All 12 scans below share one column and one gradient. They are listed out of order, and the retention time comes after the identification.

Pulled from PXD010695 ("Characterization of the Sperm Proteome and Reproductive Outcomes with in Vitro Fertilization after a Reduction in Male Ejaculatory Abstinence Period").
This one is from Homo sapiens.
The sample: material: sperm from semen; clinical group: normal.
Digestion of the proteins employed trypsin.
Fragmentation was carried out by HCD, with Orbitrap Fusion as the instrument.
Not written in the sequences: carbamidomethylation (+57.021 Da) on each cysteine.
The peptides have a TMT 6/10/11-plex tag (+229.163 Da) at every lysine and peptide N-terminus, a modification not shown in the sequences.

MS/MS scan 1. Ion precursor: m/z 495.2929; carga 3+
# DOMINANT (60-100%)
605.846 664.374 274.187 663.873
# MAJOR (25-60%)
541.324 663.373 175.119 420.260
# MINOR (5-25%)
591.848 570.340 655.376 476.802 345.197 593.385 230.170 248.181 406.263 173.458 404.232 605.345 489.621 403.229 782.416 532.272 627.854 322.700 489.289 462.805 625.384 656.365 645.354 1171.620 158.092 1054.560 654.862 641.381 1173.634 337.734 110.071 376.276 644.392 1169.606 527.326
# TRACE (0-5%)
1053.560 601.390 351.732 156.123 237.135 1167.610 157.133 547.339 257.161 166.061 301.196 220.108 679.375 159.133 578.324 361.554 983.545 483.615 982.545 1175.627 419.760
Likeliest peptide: DKHIEEVR - secure, 99%
Peak assignments: 605.846 (b6++) | 274.187 (y2) | 541.324 (b5++) | 175.119 (y1) | 420.260 (b3++) | 570.340 (y7++) | 655.376 (b7++) | 476.802 (b4++) | 345.197 (b1) | 230.170 (tag ion) | 489.621 (prec-NH3+++) | 403.229 (y3) | 782.416 (y6) | 532.272 (y4) | 489.289 (prec-H2O+++) | 645.354 (y5) | 158.092 (y1-NH3) | 110.071 (immonium H) | 351.732 (b2++) | 257.161 (y2-NH3)
Elution time: 11.8 minutes

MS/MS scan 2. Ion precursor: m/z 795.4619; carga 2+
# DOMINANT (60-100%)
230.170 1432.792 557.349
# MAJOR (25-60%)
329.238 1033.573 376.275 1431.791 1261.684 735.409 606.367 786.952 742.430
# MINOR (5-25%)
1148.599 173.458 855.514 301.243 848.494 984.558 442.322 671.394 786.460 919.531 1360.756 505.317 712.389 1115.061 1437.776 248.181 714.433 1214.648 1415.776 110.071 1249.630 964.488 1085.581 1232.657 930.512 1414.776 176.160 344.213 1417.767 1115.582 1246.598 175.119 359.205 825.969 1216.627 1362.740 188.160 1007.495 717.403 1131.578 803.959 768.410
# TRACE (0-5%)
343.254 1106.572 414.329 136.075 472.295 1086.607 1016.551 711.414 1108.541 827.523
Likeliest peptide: VLDNAIETEK - secure, 99%
Peak assignments: 230.170 (tag ion) | 557.349 (b3) | 329.238 (b1) | 1033.573 (y7) | 376.275 (y1) | 1261.684 (y9) | 735.409 (y4) | 606.367 (y3) | 786.952 (prec-NH3++) | 742.430 (b5) | 1148.599 (y8) | 855.514 (b6) | 301.243 (a1) | 848.494 (y5) | 984.558 (b7) | 442.322 (b2) | 671.394 (b4) | 786.460 (prec-H2O++) | 919.531 (y6) | 505.317 (y2) | 714.433 (a5) | 1214.648 (b9) | 717.403 (y4-H2O) | 1131.578 (y8-NH3) | 414.329 (a2) | 1016.551 (y7-NH3) | 827.523 (a6)
Elution time: 23.5 minutes

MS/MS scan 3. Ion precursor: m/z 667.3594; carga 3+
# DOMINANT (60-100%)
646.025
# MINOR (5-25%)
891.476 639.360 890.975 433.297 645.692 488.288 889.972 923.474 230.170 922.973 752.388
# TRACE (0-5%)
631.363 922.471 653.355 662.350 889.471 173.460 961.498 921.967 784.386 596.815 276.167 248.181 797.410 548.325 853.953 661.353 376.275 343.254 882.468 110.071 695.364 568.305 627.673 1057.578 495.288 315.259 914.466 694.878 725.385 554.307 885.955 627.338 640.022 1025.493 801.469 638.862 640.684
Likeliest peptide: LCKDCGIM[Oxidation]DGK - secure, 99%
Peak assignments: 646.025 (prec-CH4SO+++) | 433.297 (y2) | 488.288 (b4++) | 230.170 (tag ion) | 631.363 (y4-CH4SO) | 653.355 (b7++) | 961.498 (y7-CH4SO) | 784.386 (b9++) | 596.815 (b6++) | 548.325 (y3) | 661.353 (prec-H2O+++) | 376.275 (y1) | 343.254 (b1) | 695.364 (y4) | 568.305 (b5++) | 315.259 (a1) | 1025.493 (y7) | 801.469 (y6-CH4SO)
Elution time: 18.0 minutes

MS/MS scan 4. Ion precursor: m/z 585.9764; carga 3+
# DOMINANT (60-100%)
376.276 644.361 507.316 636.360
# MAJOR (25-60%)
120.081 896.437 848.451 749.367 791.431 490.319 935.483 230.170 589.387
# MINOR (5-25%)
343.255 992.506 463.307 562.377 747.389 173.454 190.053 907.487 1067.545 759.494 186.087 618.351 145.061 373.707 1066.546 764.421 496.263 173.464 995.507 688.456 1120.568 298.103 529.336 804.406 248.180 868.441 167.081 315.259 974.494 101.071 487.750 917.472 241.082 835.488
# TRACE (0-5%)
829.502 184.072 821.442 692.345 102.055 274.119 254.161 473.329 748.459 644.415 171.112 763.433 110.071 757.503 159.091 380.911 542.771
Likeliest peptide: IWDFGSGQEMK - secure, 99%
Peak assignments: 376.276 (y1) | 644.361 (b3) | 507.316 (y2) | 636.360 (y3) | 120.081 (immonium F) | 848.451 (b5) | 791.431 (b4) | 935.483 (b6) | 230.170 (tag ion) | 343.255 (b1) | 992.506 (b7) | 747.389 (y4-NH3) | 907.487 (a6) | 186.087 (int GQ) | 618.351 (y3-H2O) | 145.061 (int GS) | 373.707 (y4-H2O++) | 764.421 (y4) | 1120.568 (b8) | 529.336 (b2) | 804.406 (y5-NH3) | 315.259 (a1) | 974.494 (b7-H2O) | 101.071 (immonium Q) | 917.472 (b6-H2O) | 821.442 (y5) | 102.055 (immonium E) | 254.161 (y2++) | 763.433 (a4) | 159.091 (immonium W)
Looks chimeric with: GEFEGFVAVVNK/3 at m/z 585.33, with 490.319 (y2) | 589.387 (y3) | 688.456 (y4) | 692.345 (b4) | 749.367 (b5) | 759.494 (y5) | 896.437 (b6) | 995.507 (b7) | 1066.546 (b8)
Elution time: 31.0 minutes

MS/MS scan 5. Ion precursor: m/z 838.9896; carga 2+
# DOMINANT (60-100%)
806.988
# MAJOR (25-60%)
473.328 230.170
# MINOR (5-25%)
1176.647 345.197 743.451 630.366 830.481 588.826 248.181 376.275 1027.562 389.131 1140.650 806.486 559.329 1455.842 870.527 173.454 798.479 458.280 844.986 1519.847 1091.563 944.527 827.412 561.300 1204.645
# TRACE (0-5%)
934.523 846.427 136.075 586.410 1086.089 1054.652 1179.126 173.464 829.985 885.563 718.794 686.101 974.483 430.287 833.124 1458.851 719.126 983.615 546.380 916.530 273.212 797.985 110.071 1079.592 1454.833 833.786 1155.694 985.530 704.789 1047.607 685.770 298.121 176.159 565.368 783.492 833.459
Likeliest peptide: DLTALSNM[Oxidation]LPK - secure, 99%
Peak assignments: 806.988 (prec-CH4SO++) | 473.328 (y2) | 230.170 (tag ion) | 1176.647 (a9) | 345.197 (b1) | 743.451 (b5) | 630.366 (b4) | 830.481 (b6) | 376.275 (y1) | 1027.562 (b8-CH4SO) | 1140.650 (b9-CH4SO) | 559.329 (b3) | 870.527 (y6-CH4SO) | 458.280 (b2) | 1091.563 (b8) | 944.527 (b7) | 1204.645 (b9) | 934.523 (y6) | 586.410 (y3) | 1054.652 (y8-CH4SO) | 829.985 (prec-H2O++) | 430.287 (a2) | 983.615 (y7-CH4SO) | 916.530 (a7) | 1155.694 (y9-CH4SO) | 1047.607 (y7) | 783.492 (y5-CH4SO)
Elution time: 26.9 minutes

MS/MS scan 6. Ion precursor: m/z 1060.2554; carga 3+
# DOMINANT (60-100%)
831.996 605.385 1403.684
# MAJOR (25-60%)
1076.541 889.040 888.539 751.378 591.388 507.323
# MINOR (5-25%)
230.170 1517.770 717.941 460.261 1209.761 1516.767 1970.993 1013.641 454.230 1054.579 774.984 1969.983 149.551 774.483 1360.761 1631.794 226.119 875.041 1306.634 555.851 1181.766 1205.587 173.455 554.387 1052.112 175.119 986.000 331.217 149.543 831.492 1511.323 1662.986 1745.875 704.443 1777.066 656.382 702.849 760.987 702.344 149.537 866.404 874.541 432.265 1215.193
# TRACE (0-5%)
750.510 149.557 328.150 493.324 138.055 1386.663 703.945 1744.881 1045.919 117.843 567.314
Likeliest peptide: TEPVKPVPQLDLPTEPLDCLTTTR - secure, 99%
Peak assignments: 831.996 (b11++) | 605.385 (b7++) | 1403.684 (y12) | 1076.541 (y9) | 889.040 (b12++ isotope) | 888.539 (b12++) | 751.378 (y6) | 507.323 (b5++) | 230.170 (tag ion) | 1517.770 (y13 isotope) | 717.941 (b9++) | 460.261 (b2) | 1209.761 (b7) | 1516.767 (y13) | 1970.993 (y17 isotope) | 1013.641 (b5) | 454.230 (int PQLD) | 1054.579 (prec-NH3+++) | 774.984 (b10++ isotope) | 1969.983 (y17) | 774.483 (b10++) | 1631.794 (y14) | 226.119 (int PQ) | 1306.634 (y11) | 555.851 (b6++) | 1181.766 (a7) | 1205.587 (y10) | 554.387 (int PVK) | 1052.112 (b15++) | 175.119 (y1) | 331.217 (b1) | 1662.986 (b11) | 1745.875 (y15 isotope) | 656.382 (b4) | 702.849 (y12++ isotope) | 702.344 (y12++) | 866.404 (y7) | 432.265 (a2) | 750.510 (int PVKPV) | 328.150 (int PTE) | 1386.663 (y12-NH3) | 1744.881 (y15) | 567.314 (int PQLDL)
Elution time: 30.3 minutes

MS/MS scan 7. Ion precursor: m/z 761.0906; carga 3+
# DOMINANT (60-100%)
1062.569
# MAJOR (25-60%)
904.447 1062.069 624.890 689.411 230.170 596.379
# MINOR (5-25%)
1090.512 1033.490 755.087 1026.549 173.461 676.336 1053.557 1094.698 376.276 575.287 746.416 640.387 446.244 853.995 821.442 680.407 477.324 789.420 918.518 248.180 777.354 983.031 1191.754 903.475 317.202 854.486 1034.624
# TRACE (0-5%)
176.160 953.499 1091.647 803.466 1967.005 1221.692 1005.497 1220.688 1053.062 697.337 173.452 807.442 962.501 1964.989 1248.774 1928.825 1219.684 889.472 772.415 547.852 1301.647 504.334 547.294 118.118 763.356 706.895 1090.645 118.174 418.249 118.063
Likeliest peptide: SEETLDEGPPKYTK - secure, 99%
Peak assignments: 904.447 (b6) | 624.890 (y7++) | 689.411 (y8++) | 230.170 (tag ion) | 596.379 (y6++) | 1090.512 (b8) | 1033.490 (b7) | 755.087 (prec-H2O+++) | 676.336 (b4) | 1094.698 (y5) | 376.276 (y1) | 575.287 (b3) | 640.387 (y3) | 446.244 (b2) | 853.995 (y11++) | 821.442 (b11++) | 680.407 (y8-H2O++) | 477.324 (y2) | 789.420 (b5) | 918.518 (y12++) | 983.031 (y13++) | 1191.754 (y6) | 317.202 (b1) | 953.499 (b13++) | 803.466 (y10++) | 1005.497 (a7) | 1248.774 (y7) | 547.852 (y5++) | 547.294 (a3) | 418.249 (a2)
Elution time: 19.2 minutes

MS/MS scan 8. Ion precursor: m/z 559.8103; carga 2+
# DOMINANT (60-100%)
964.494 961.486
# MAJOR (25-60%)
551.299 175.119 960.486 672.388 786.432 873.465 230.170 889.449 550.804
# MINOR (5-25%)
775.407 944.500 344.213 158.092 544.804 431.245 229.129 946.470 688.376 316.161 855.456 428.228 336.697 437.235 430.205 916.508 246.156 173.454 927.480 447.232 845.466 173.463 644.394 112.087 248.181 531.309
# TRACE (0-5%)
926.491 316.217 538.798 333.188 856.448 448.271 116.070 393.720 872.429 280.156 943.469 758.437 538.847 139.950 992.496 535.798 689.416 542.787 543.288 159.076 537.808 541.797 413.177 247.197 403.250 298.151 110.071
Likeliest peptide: NSQLNSAR - secure, 99%
Peak assignments: 551.299 (prec-NH3++) | 175.119 (y1) | 672.388 (b4) | 786.432 (b5) | 873.465 (b6) | 230.170 (tag ion) | 550.804 (prec-H2O++) | 775.407 (y7) | 944.500 (b7) | 344.213 (b1) | 158.092 (y1-NH3) | 431.245 (b2) | 229.129 (y2-NH3) | 688.376 (y6) | 316.161 (y3-NH3) | 855.456 (b6-H2O) | 430.205 (y4-NH3) | 916.508 (a7) | 246.156 (y2) | 927.480 (b7-NH3) | 447.232 (y4) | 845.466 (a6) | 644.394 (a4) | 112.087 (immonium R-NH3) | 531.309 (a3) | 926.491 (b7-H2O) | 316.217 (a1) | 333.188 (y3) | 758.437 (a5) | 543.288 (y5-NH3) | 159.076 (int SA) | 403.250 (a2)
Elution time: 9.2 minutes

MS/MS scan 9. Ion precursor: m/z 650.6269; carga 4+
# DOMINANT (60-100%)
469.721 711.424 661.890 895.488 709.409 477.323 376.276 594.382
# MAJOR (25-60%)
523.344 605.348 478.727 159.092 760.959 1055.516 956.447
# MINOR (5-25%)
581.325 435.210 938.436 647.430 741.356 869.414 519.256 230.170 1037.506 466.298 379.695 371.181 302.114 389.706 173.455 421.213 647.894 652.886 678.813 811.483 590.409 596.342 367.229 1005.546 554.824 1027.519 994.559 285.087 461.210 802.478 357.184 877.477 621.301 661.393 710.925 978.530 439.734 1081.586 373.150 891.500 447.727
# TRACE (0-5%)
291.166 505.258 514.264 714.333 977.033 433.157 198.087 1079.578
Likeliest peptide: KSTGFETLVVTSEDGITK - secure, 99%
Peak assignments: 711.424 (b9++) | 661.890 (b8++) | 477.323 (y2) | 376.276 (y1) | 605.348 (b7++) | 760.959 (b10++) | 647.430 (y4) | 230.170 (tag ion) | 652.886 (b8-H2O++) | 811.483 (b11++) | 590.409 (y3) | 596.342 (b7-H2O++) | 1005.546 (b15++) | 554.824 (b6++) | 802.478 (b11-H2O++) | 978.530 (y7) | 891.500 (y6) | 977.033 (b14++) | 433.157 (int TSED) | 1079.578 (y8)
Looks chimeric with: HVDCQSVWDAFK/3 at m/z 650.67, with 466.298 (b2) | 523.344 (y2) | 581.325 (b3) | 594.382 (y3) | 709.409 (y4) | 741.356 (b4) | 869.414 (b5) | 895.488 (y5) | 956.447 (b6) | 994.559 (y6) | 1055.516 (b7) | 1081.586 (y7)
Elution time: 27.9 minutes

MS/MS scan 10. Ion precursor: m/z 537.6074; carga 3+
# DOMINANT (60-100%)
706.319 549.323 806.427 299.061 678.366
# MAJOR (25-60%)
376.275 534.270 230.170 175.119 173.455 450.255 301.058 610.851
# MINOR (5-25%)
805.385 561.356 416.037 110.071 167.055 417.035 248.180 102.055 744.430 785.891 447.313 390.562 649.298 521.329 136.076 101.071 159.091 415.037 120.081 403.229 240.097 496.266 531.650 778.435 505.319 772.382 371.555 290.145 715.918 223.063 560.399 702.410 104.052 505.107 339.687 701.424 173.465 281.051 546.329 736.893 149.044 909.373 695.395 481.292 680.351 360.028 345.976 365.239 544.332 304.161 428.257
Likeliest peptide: YGVEQVGDMIDR - secure, 99%
Peak assignments: 706.319 (y6) | 549.323 (b3) | 806.427 (b5) | 678.366 (b4) | 534.270 (y4) | 230.170 (tag ion) | 175.119 (y1) | 450.255 (b2) | 805.385 (y7) | 102.055 (immonium E) | 649.298 (y5) | 521.329 (a3) | 136.076 (immonium Y) | 101.071 (immonium Q) | 403.229 (y3) | 290.145 (y2) | 104.052 (immonium M) | 365.239 (a1)
Elution time: 25.7 minutes

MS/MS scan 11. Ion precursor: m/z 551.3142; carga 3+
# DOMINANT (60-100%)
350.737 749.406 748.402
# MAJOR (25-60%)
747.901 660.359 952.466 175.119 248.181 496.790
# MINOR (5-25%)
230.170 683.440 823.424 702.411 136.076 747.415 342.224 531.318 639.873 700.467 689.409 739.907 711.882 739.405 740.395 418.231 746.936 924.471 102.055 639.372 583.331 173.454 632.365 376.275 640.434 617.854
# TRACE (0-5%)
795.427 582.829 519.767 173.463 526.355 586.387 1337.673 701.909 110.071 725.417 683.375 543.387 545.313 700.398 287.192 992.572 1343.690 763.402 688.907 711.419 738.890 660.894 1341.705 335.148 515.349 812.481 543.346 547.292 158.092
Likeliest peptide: GMLEYEPAKR - secure, 99%
Peak assignments: 350.737 (y4++) | 660.359 (b4) | 952.466 (b6) | 175.119 (y1) | 496.790 (y6++) | 230.170 (tag ion) | 683.440 (y4-NH3) | 823.424 (b5) | 136.076 (immonium Y) | 342.224 (y4-NH3++) | 531.318 (b3) | 700.467 (y4) | 739.907 (b9++ isotope) | 739.405 (b9++) | 418.231 (b2) | 924.471 (a6) | 102.055 (immonium E) | 632.365 (a4) | 617.854 (y8++) | 795.427 (a5) | 526.355 (int PAK) | 586.387 (y3-NH3) | 683.375 (y9++) | 545.313 (prec-H2O+++) | 287.192 (b1) | 992.572 (y6) | 515.349 (y2-NH3) | 812.481 (y5-NH3) | 158.092 (y1-NH3)
Elution time: 19.6 minutes

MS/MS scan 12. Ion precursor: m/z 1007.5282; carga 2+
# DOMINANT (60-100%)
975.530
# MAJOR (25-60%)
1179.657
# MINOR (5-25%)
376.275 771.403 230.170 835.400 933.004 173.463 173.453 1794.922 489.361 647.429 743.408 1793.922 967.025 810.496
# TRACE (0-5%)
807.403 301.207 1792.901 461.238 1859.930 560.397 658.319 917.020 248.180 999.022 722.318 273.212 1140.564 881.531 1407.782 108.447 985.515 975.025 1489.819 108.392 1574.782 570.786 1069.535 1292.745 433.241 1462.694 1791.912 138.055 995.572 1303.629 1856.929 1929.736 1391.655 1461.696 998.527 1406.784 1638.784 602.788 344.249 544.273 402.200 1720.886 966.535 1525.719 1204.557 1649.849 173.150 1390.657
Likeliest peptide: ACM[Oxidation]GGLPSNAYSAIK - secure, 99%
Peak assignments: 975.530 (prec-CH4SO++) | 1179.657 (y9) | 376.275 (y1) | 771.403 (b6-CH4SO) | 230.170 (tag ion) | 835.400 (b6) | 489.361 (y2) | 647.429 (y4) | 810.496 (y5) | 807.403 (a6) | 301.207 (b1) | 461.238 (b2) | 560.397 (y3) | 658.319 (b5-CH4SO) | 999.022 (prec-NH3++) | 722.318 (b5) | 273.212 (a1) | 1140.564 (b10-CH4SO) | 881.531 (y6) | 1407.782 (y12 isotope) | 1489.819 (y13-CH4SO) | 1574.782 (b14-CH4SO) | 1069.535 (b9-CH4SO) | 1292.745 (y10) | 433.241 (a2) | 1462.694 (b13-CH4SO isotope) | 995.572 (y7) | 1303.629 (b11-CH4SO) | 1391.655 (b12-CH4SO isotope) | 1461.696 (b13-CH4SO) | 998.527 (prec-H2O++) | 1406.784 (y12) | 1638.784 (b14) | 544.273 (b3-CH4SO) | 1204.557 (b10) | 1649.849 (y14-CH4SO) | 1390.657 (b12-CH4SO)
Elution time: 23.0 minutes